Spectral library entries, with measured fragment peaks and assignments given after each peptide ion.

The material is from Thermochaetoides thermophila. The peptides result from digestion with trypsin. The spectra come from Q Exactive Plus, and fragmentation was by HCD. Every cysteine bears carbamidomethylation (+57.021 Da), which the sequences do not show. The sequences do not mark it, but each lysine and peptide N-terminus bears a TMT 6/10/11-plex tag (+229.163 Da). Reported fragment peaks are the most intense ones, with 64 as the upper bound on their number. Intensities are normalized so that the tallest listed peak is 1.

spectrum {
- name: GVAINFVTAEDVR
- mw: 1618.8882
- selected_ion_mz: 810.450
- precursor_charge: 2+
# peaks
(110.071 : 0.03)
(120.080 : 0.05) (immonium F)
(158.092 : 0.03) (y1-NH3)
(173.149 : 0.02)
(173.462 : 0.04)
(173.472 : 0.06)
(175.118 : 0.18) (y1)
(215.102 : 0.02) (int. DV)
(230.170 : 0.18) (cleaved tag)
(248.180 : 0.07)
(257.161 : 0.04) (y2-NH3)
(259.196 : 0.02) (a1)
(274.186 : 1.00) (y2)
(287.190 : 0.10) (b1)
(358.264 : 0.13) (a2)
(359.239 : 0.04)
(372.186 : 0.03) (y3-NH3)
(376.274 : 0.03)
(386.259 : 0.18) (b2)
(389.213 : 0.05) (y3)
(416.250 : 0.03)
(417.160 : 0.02) (int. TAED)
(429.301 : 0.04) (a3)
(457.296 : 0.21) (b3)
(507.801 : 0.02)
(516.306 : 0.02)
(542.387 : 0.04) (a4)
(542.819 : 0.02)
(570.380 : 0.16) (b4)
(589.291 : 0.02) (y5)
(631.770 : 0.02)
(684.423 : 0.23) (b5)
(690.341 : 0.05) (y6)
(732.834 : 0.04)
(780.869 : 0.02)
(788.440 : 0.04)
(788.868 : 0.02)
(789.410 : 0.04) (y7)
(801.443 : 0.06) (parent-H2O++)
(801.869 : 0.02)
(801.944 : 0.09) (parent-H2O++ 13C)
(802.366 : 0.05)
(803.498 : 0.05) (a6)
(831.492 : 0.22) (b6)
(902.560 : 0.03) (a7)
(930.560 : 0.19) (b7)
(936.476 : 0.06) (y8)
(1031.606 : 0.08) (b8)
(1033.497 : 0.02) (y9-NH3)
(1050.518 : 0.15) (y9)
(1102.646 : 0.04) (b9)
(1163.603 : 0.08) (y10)
(1231.688 : 0.06) (b10)
(1234.639 : 0.17) (y11)
(1262.530 : 0.05)
(1329.694 : 0.02) (b11-NH3)
(1333.702 : 0.05) (y12)
(1346.712 : 0.44) (b11)
(1390.732 : 0.09)
(1445.756 : 0.03)
(1461.765 : 0.06)
(1462.764 : 0.21)
(1463.768 : 0.22)
(1464.776 : 0.26)
}
Estimated probability: 99%

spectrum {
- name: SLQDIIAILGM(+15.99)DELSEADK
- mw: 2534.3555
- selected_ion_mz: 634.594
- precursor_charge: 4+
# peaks
(102.054 : 0.09) (immonium E)
(157.133 : 0.06) (int. IA-CO)
(173.463 : 0.31)
(173.472 : 0.24)
(183.112 : 0.04) (int. LS-H2O)
(185.128 : 0.05) (int. IA)
(188.037 : 0.04)
(189.086 : 0.06) (int. SE-CO)
(199.071 : 0.05) (int. SE-H2O)
(201.122 : 0.04) (int. LS)
(205.063 : 0.06) (int. GM(+15.99))
(217.081 : 0.09) (int. SE)
(227.065 : 0.08) (int. DE-H2O)
(230.169 : 0.10) (cleaved tag)
(245.076 : 0.12) (int. DE)
(263.069 : 0.08) (int. M(+15.99)D)
(279.675 : 0.05)
(298.212 : 0.04) (int. IIA)
(318.147 : 0.04) (int. LGM(+15.99))
(320.090 : 0.06) (int. GM(+15.99)D)
(337.188 : 0.09) (y4-H2O++)
(358.160 : 0.05) (int. DEL)
(376.274 : 0.53) (y1)
(379.733 : 0.11)
(392.111 : 0.08) (int. M(+15.99)DE)
(393.730 : 0.12)
(430.284 : 0.07) (b2)
(433.173 : 0.06) (int. LGM(+15.99)D)
(449.132 : 0.08) (int. GM(+15.99)DE)
(450.272 : 0.37)
(485.792 : 0.22)
(489.357 : 0.06)
(491.301 : 0.61) (y2)
(546.378 : 0.06)
(558.343 : 0.08) (b3)
(562.217 : 0.12)
(562.338 : 0.72) (y3)
(583.371 : 0.04)
(591.379 : 0.05)
(625.390 : 0.22)
(625.896 : 0.41)
(652.876 : 0.04)
(672.367 : 0.06)
(673.370 : 1.00) (b4)
(675.298 : 0.07)
(691.380 : 0.27) (y4)
(760.404 : 0.06) (y5-H2O)
(769.933 : 0.06)
(778.412 : 0.63) (y5)
(786.454 : 0.88) (b5)
(826.475 : 0.05)
(845.499 : 0.05)
(846.499 : 0.06)
(852.901 : 0.05)
(873.484 : 0.04) (y6-H2O)
(891.497 : 0.16) (y6)
(899.539 : 0.29) (b6)
(970.575 : 0.58) (b7)
(1020.534 : 0.08) (y7)
(1083.657 : 0.26) (b8)
(1133.426 : 0.04)
(1135.563 : 0.08) (y8)
(1196.739 : 0.09) (b9)
(1931.578 : 0.09)
}
Estimated probability: 99%

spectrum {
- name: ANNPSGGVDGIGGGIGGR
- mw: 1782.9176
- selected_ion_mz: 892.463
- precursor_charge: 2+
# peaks
(158.092 : 0.02) (y1-NH3)
(173.461 : 0.03)
(173.471 : 0.08)
(175.119 : 0.06) (y1)
(188.159 : 0.02)
(230.169 : 0.26) (cleaved tag)
(248.180 : 0.06)
(272.135 : 0.06) (y3-NH3)
(273.211 : 0.07) (a1)
(289.161 : 0.03) (y3)
(301.206 : 0.15) (b1)
(317.200 : 0.02)
(318.232 : 0.02)
(387.254 : 0.03) (a2)
(415.249 : 0.22) (b2)
(432.275 : 0.02)
(459.266 : 0.04) (y5)
(484.269 : 0.02)
(501.297 : 0.16) (a3)
(512.262 : 0.04) (b3-NH3)
(516.288 : 0.03) (y6)
(529.292 : 0.42) (b3)
(556.283 : 0.04) (y7-NH3)
(573.309 : 0.09) (y7)
(626.345 : 0.05) (b4)
(713.377 : 0.07) (b5)
(726.389 : 0.03) (y9-NH3)
(743.415 : 1.00) (y9)
(770.398 : 0.04) (b6)
(827.418 : 0.08) (b7)
(841.418 : 0.02) (y10-NH3)
(858.442 : 0.08) (y10)
(871.447 : 0.02)
(874.948 : 0.07)
(883.455 : 0.17) (parent-H2O++)
(883.953 : 0.61) (parent-NH3++)
(898.490 : 0.04) (a8)
(926.486 : 0.09) (b8)
(957.503 : 0.03) (y11)
(1014.530 : 0.04) (y12)
(1024.487 : 0.05) (b9-NH3)
(1040.509 : 0.02)
(1041.514 : 0.55) (b9)
(1071.551 : 0.12) (y13)
(1098.537 : 0.10) (b10)
(1158.580 : 0.09) (y14)
(1183.618 : 0.04) (a11)
(1211.620 : 0.10) (b11)
(1237.627 : 0.03) (y15-H2O)
(1255.635 : 0.52) (y15)
(1268.639 : 0.05) (b12)
(1325.657 : 0.02) (b13)
(1352.669 : 0.03)
(1353.655 : 0.03)
(1369.677 : 0.09) (y16)
(1382.681 : 0.04) (b14)
(1466.694 : 0.03) (y17-NH3)
(1483.720 : 0.13) (y17)
(1554.766 : 0.08)
(1608.772 : 0.03)
(1610.779 : 0.03)
(1625.798 : 0.09)
(1626.793 : 0.26)
(1629.804 : 0.13)
}
Estimated probability: 99%

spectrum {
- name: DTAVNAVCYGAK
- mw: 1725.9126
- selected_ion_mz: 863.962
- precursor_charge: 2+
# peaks
(173.149 : 0.05)
(173.462 : 0.04)
(173.471 : 0.08)
(176.159 : 0.04)
(188.159 : 0.03)
(230.170 : 0.81) (cleaved tag)
(248.180 : 0.07)
(273.212 : 0.08)
(285.155 : 0.05) (int. AVN)
(345.196 : 0.49) (b1)
(376.275 : 0.55) (y1)
(402.218 : 0.05)
(418.248 : 0.14) (a2)
(446.244 : 0.39) (b2)
(447.312 : 0.24) (y2)
(473.255 : 0.08)
(489.286 : 0.22) (a3)
(499.270 : 0.04) (y7++)
(504.333 : 0.61) (y3)
(517.281 : 0.78) (b3)
(588.355 : 0.19) (a4)
(616.349 : 0.71) (b4)
(633.376 : 0.04)
(667.396 : 0.45) (y4)
(702.395 : 0.07) (a5)
(730.392 : 0.68) (b5)
(773.436 : 0.15) (a6)
(801.430 : 0.82) (b6)
(810.401 : 0.05) (y5-NH3)
(818.455 : 0.04)
(827.428 : 1.00) (y5)
(841.949 : 0.12)
(842.453 : 0.13)
(854.958 : 0.26) (parent-H2O++)
(855.452 : 0.63) (parent-NH3++)
(872.500 : 0.09) (a7)
(883.477 : 0.04) (b7-NH3)
(900.498 : 0.66) (b7)
(926.495 : 0.49) (y6)
(954.444 : 0.04)
(969.519 : 0.09)
(997.532 : 0.36) (y7)
(1032.530 : 0.07) (a8)
(1060.528 : 0.30) (b8)
(1077.521 : 0.04)
(1094.550 : 0.05) (y8-NH3)
(1111.575 : 0.63) (y8)
(1122.550 : 0.05)
(1132.584 : 0.05)
(1195.590 : 0.04) (a9)
(1210.643 : 0.26) (y9)
(1223.590 : 0.12) (b9)
(1280.611 : 0.11) (b10)
(1281.684 : 0.16) (y10)
(1351.651 : 0.11) (b11)
(1369.655 : 0.05)
(1382.728 : 0.20) (y11)
(1497.750 : 0.10)
(1498.755 : 0.10)
(1552.767 : 0.04)
(1554.787 : 0.07)
(1568.792 : 0.09)
(1569.793 : 0.31)
(1571.798 : 0.39)
}
Estimated probability: 99%

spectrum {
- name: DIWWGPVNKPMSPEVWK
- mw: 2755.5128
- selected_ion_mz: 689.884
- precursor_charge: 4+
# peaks
(155.081 : 0.05) (int. GP)
(159.091 : 0.40) (immonium W)
(169.133 : 0.12)
(173.471 : 0.06)
(187.086 : 0.07)
(199.107 : 0.09) (int. PE-CO)
(227.102 : 0.20) (int. PE)
(229.100 : 0.05) (int. PM)
(230.170 : 0.38) (cleaved tag)
(273.167 : 0.12) (y2-NH3++)
(314.134 : 0.06) (int. SPE)
(316.132 : 0.09) (int. PMS)
(326.170 : 0.08) (int. PEV)
(334.717 : 0.08)
(345.196 : 0.17) (b1)
(376.275 : 0.61) (y1)
(401.725 : 0.06)
(430.285 : 0.09) (a2)
(444.263 : 0.10) (y5++)
(458.280 : 0.36) (b2)
(472.308 : 0.18) (int. NK)
(489.359 : 0.06)
(557.791 : 0.08)
(562.354 : 1.00) (y2)
(602.318 : 0.06)
(616.366 : 0.09) (a3)
(634.342 : 0.10)
(644.360 : 0.64) (b3)
(648.309 : 0.07)
(661.423 : 0.41) (y3)
(668.428 : 0.14) (int. PVNK)
(701.380 : 0.05)
(719.347 : 0.17)
(725.450 : 0.14)
(747.427 : 0.10)
(758.403 : 0.33)
(763.948 : 0.18)
(777.443 : 0.05)
(777.945 : 0.53) (b9++)
(780.454 : 0.10) (y9++)
(790.465 : 0.14) (y4)
(802.443 : 0.12) (a4)
(830.440 : 0.32) (b4)
(832.432 : 0.15)
(834.460 : 0.07)
(837.476 : 0.34) (y10++)
(877.998 : 0.06) (y11-H2O++)
(887.008 : 0.08) (y11++)
(887.461 : 0.50) (b5)
(887.531 : 0.15)
(888.448 : 0.24)
(891.992 : 0.13) (b11++)
(903.466 : 0.14)
(921.510 : 0.09)
(927.007 : 0.07)
(935.523 : 0.36)
(964.048 : 0.15) (y13++)
(966.490 : 0.06)
(973.567 : 0.06)
(974.553 : 0.12) (y6)
(1004.513 : 0.07)
(1048.555 : 0.19) (b14++)
(1084.590 : 0.06)
(1202.644 : 0.21) (y8)
}
Estimated probability: 99%